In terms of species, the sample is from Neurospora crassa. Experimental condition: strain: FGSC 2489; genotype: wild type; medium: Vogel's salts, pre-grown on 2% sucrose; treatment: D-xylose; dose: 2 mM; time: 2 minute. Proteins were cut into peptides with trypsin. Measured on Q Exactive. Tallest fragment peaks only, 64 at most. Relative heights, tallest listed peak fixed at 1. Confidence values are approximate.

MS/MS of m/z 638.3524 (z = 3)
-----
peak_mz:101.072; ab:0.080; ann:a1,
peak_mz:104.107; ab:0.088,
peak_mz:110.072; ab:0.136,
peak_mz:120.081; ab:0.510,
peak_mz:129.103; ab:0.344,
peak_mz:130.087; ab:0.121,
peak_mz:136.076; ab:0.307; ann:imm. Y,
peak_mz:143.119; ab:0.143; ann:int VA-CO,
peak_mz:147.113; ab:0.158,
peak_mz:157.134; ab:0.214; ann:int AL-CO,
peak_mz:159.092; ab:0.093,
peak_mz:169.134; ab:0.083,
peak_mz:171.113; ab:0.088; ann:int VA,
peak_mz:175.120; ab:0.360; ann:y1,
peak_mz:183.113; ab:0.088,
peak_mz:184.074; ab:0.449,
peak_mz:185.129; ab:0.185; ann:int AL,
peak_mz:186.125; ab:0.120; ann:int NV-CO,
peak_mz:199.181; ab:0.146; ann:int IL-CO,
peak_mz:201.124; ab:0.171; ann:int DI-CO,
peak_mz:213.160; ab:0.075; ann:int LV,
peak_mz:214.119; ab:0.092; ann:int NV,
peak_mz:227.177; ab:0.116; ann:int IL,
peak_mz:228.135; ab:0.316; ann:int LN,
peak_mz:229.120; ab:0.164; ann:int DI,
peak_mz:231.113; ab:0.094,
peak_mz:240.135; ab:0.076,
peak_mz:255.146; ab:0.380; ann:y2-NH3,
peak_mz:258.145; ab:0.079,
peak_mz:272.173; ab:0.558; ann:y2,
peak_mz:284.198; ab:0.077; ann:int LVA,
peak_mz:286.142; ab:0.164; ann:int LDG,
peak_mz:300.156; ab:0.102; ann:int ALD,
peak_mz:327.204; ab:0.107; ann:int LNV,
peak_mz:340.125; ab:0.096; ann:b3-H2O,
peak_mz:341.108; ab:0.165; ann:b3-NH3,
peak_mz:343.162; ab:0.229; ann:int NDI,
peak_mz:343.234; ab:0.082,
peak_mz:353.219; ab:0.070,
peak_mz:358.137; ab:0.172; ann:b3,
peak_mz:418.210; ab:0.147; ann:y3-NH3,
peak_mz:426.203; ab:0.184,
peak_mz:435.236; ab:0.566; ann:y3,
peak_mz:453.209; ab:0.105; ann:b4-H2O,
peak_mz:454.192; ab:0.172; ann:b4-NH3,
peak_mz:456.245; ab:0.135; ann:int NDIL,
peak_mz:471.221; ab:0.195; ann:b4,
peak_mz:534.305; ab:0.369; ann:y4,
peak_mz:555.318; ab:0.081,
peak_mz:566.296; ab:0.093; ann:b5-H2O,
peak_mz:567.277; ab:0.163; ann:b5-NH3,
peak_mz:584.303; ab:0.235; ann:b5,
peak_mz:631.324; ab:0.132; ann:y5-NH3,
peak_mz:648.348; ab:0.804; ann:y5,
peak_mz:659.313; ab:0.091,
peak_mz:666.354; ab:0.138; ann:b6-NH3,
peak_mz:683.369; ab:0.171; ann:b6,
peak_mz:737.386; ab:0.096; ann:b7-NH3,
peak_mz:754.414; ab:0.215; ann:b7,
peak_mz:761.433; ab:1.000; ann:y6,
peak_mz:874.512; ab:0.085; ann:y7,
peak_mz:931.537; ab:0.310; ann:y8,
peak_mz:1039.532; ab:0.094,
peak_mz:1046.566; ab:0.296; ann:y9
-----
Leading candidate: QNDILVALDGILNVYPR [99%]
Modifications: none; Chemical formula: C86H141N23O26; Calculated mass: 1912.0418 Da; Error: -3.4 ppm; Matched intensity: 77%; Cleavages seen: 14 of 16; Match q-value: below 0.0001; From protein: Transcription elongation factor spt5 (trf-3, Q7S3C4); Protein's organism: Neurospora crassa; Observed mass: 1912.035 Da